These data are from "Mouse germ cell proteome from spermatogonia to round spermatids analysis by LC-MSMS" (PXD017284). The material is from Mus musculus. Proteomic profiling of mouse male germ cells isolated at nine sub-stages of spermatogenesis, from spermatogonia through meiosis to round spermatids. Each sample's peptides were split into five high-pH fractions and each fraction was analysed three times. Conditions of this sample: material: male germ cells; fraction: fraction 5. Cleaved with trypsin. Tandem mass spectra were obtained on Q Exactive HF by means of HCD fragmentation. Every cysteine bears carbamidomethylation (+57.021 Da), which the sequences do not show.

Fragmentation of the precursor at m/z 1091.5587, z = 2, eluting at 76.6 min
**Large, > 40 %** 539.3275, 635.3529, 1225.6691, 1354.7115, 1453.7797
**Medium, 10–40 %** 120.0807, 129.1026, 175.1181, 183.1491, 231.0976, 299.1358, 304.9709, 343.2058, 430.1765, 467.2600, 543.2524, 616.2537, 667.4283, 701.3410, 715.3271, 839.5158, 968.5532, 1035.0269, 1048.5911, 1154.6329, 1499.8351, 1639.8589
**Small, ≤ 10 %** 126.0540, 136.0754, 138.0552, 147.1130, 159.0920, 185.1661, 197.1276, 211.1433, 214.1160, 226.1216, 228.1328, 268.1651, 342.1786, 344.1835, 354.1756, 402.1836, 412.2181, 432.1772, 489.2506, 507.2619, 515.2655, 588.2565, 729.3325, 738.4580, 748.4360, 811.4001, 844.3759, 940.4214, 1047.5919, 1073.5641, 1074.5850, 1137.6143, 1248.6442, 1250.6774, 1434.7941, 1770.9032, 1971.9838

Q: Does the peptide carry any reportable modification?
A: No modifications to list.

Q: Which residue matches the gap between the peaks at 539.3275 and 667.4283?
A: Observed 128.1008, residue mass 128.0950, matched to lysine (K).

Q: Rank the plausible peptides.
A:
* IPSNMWVEAWETAKPVPAR 0.99

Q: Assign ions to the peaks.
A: 159.0920 [W immonium] | 175.1181 [y1+] | 183.1491 [a2+] | 197.1276 [int(PV)] | 211.1433 [b2+] | 231.0976 [int(ET)] | 268.1651 [int(VPA)] | 299.1358 [int(PSN)] | 343.2058 [y3+] | 412.2181 [b4+] | 430.1765 [int(PSNM)] | 515.2655 [a5+] | 539.3275 [y5+] | 543.2524 [b5+] | 616.2537 [int(PSNMW)] | 667.4283 [y6+] | 701.3410 [a6+] | 715.3271 [int(PSNMWV)] | 729.3325 [b6+] | 738.4580 [y7+] | 839.5158 [y8+] | 940.4214 [b8-NH3+] | 968.5532 [y9+] | 1035.0269 [y18++] | 1137.6143 [y10-NH3+] | 1154.6329 [y10+] | 1225.6691 [y11+] | 1354.7115 [y12+] | 1453.7797 [y13+] | 1639.8589 [y14+] | 1770.9032 [y15+] | 1971.9838 [y17+]

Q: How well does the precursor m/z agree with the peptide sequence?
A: The theoretical m/z is 1091.5593, which gives an error of -0.6 ppm.

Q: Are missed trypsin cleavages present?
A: Missed cleavages: none.